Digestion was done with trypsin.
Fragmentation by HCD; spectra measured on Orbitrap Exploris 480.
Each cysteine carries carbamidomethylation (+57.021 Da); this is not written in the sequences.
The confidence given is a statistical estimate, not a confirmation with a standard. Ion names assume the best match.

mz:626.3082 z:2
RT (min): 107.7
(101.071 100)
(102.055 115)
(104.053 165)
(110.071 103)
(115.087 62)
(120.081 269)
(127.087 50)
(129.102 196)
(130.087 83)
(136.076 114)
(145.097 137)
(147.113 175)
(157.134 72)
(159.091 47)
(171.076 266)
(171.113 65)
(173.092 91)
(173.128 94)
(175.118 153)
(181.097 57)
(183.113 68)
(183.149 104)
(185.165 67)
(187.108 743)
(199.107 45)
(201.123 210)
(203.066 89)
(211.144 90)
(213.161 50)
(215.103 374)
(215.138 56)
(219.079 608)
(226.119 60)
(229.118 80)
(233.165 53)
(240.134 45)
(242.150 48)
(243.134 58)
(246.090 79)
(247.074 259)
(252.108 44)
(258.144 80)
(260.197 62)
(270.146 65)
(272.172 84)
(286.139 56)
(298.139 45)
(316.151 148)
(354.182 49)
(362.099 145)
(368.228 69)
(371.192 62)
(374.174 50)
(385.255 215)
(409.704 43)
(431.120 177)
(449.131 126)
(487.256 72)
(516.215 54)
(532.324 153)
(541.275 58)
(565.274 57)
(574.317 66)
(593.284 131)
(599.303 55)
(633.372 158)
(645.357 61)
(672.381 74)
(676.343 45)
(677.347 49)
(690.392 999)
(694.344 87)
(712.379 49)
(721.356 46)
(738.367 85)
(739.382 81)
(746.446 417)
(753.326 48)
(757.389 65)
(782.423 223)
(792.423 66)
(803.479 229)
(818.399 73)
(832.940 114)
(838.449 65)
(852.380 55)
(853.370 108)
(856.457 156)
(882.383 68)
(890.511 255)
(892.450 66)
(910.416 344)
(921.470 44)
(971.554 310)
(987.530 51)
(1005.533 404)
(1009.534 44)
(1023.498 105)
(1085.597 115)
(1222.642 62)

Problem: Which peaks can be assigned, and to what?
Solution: immonium M at 104.05 | immonium F at 120.08 | y(1) at 175.12 | a(2) at 219.08 | int(SLG-H2O) at 240.13 | b(2) at 247.07 | int(SLG) at 258.14 | int(DSL-H2O) at 298.14 | int(DSL) at 316.15 | b(3) at 362.10 | y(3)-NH3 at 368.23 | y(3) at 385.26 | b(4)-H2O at 431.12 | b(4) at 449.13 | y(4) at 532.32 | y(5) at 633.37 | y(6)-H2O at 672.38 | y(6) at 690.39 | y(7) at 803.48 | y(8) at 890.51 | y(9)-H2O at 987.53 | y(9) at 1005.53

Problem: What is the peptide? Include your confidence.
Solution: DMDSLGTFPLR, firm, 99%
Probable second peptide in the scan: EVLQELPM[Oxidation]EFAVEAQK (3+, m/z 626.32): y(1) at 147.11 | b(2) at 229.12 | y(5) at 574.32 | b(5) at 599.30 | y(6) at 645.36 | y(7) at 792.42 | y(8) at 921.47